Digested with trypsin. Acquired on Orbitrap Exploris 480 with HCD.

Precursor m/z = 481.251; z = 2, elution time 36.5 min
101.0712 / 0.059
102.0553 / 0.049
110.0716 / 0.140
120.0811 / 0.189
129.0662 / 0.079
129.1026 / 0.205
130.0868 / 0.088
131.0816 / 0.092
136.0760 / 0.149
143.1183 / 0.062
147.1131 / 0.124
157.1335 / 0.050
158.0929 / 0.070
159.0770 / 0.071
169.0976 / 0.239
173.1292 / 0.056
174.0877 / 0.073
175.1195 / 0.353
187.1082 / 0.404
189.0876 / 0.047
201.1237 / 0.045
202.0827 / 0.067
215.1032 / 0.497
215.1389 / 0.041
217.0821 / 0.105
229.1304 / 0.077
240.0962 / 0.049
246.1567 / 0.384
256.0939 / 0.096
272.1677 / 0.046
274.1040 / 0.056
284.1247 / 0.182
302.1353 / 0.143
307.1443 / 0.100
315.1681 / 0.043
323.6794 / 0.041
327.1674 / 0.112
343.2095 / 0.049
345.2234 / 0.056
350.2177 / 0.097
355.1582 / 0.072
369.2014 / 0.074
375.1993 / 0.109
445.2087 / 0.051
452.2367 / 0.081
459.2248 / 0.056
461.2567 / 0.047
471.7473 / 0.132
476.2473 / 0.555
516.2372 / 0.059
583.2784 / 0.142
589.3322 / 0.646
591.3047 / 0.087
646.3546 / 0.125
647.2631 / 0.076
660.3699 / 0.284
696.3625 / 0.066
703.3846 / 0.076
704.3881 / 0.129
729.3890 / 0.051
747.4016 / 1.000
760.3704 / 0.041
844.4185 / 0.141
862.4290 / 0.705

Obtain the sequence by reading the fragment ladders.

In neutral form, the 2+ precursor at m/z 481.251 has a mass of 960.487 Da.

Reading from the C-terminal end, the y series starts at water plus a proton (19.018):
y1 175.1195: +156.1017 = R
y2 246.1567: +71.0372 = A
y3 375.1993: +129.0426 = E
y4 476.2473: +101.0480 = T
y5 589.3322: +113.0849 = L/I
y6 660.3699: +71.0377 = A
y7 747.4016: +87.0317 = S
y8 862.4290: +115.0274 = D
Interval from the last y ion to the full peptide (MH+): 99.07 = V

b series read N-terminus first; origin at a proton (1.007):
b2 215.1032: +214.0959 = a gap that fits D + V (order open)
b3 302.1353: +87.0321 = S

The matched peptide is VDSALTEAR, calculated mass 960.488 Da. Telling L from I takes more than these masses.

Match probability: 99%
Fragment annotation:
m/z 175.1195: y1
m/z 246.1567: y2
m/z 375.1993: y3
m/z 476.2473: y4
m/z 589.3322: y5
m/z 660.3699: y6
m/z 747.4016: y7
m/z 862.4290: y8
m/z 215.1032: b2
m/z 302.1353: b3
m/z 158.0929: y1-NH3
m/z 229.1304: y2-NH3
m/z 459.2248: y4-NH3
m/z 729.3890: y7-H2O
m/z 844.4185: y8-H2O
m/z 284.1247: b3-H2O
m/z 355.1582: b4-H2O
m/z 187.1082: a2
m/z 131.0816: int. SA-CO
m/z 159.0770: int. SA
m/z 215.1389: int. LT
m/z 256.0939: int. DSA-H2O
m/z 274.1040: int. DSA
m/z 102.0553: imm(E)